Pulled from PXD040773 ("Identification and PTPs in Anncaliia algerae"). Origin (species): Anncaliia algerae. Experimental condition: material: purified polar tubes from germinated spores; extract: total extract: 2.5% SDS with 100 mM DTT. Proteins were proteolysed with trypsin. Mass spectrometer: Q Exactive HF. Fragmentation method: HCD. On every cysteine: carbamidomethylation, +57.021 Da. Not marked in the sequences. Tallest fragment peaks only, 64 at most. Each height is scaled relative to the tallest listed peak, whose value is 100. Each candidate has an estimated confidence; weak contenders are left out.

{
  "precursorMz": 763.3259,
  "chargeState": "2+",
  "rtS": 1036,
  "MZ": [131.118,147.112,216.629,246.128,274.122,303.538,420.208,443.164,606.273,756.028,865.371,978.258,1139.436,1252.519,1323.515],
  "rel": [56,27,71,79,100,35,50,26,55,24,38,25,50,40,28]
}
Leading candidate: LCINCCVGESGEK (confident, 99%)
Formula: C59H100N18O23S3 | Monoisotopic mass: 1524.6371 Da | Mass error: +0.1 ppm | Intensity explained: 62% | Backbone bonds with an ion: 6 of 12 | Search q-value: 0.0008 | Protein: 60S ribosomal protein L11 (H312_03536, A0A059EWL0) | Taxon: Anncaliia algerae | Observed mass: 1524.637 Da | Residues whose order the peaks leave open: L1-C2, N4-C5, C6-V7, G8-E9, S10-E12
Fragment annotation: 147.112 y1, 246.128 a2, 274.122 b2, 420.208 y4, 606.273 y6, 865.371 y8, 1139.436 y10, 1252.519 y11